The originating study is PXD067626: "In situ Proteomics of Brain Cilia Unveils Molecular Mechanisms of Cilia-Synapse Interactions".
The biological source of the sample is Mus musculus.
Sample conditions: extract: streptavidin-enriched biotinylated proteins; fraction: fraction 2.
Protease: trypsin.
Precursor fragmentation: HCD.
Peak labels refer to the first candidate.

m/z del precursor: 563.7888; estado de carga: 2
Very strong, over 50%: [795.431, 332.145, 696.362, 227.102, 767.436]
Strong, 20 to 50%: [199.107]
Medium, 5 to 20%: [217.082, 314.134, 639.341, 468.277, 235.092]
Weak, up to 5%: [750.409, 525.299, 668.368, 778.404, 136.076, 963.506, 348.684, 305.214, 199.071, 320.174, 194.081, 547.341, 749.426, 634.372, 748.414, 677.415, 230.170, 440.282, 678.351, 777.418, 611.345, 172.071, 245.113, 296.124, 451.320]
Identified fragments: [(235.092, "y2+"), (332.145, "y3+"), (468.277, "b1+"), (525.299, "b2+"), (639.341, "b3+"), (696.362, "b4+"), (795.431, "b5+"), (217.082, "y2-H2O+"), (314.134, "y3-H2O+"), (678.351, "b4-H2O+"), (777.418, "b5-H2O+"), (778.404, "b5-NH3+"), (440.282, "a1+"), (611.345, "a3+"), (668.368, "a4+"), (767.436, "a5+"), (172.071, "internal-GN"), (199.107, "internal-PE-CO"), (227.102, "internal-PE"), (136.076, "imm(Y)"), (305.214, "tag ion")]
Putative peptide: (tmtpro)-YGNGVPES
How sure: 99%
Chemical formula: C43[13C]7H76N10[15N]2O17
Calculated mass: 1125.5627 Da
Backbone bonds with an ion: 6 of 7
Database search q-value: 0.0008
Protein match: Voltage-gated potassium channel subunit beta-1 (Kcnab1, P63143)
Protein positions: 289-296
Protein's organism: Mus musculus
Observed mass: 1125.563 Da
Termini: one end was not made by the enzyme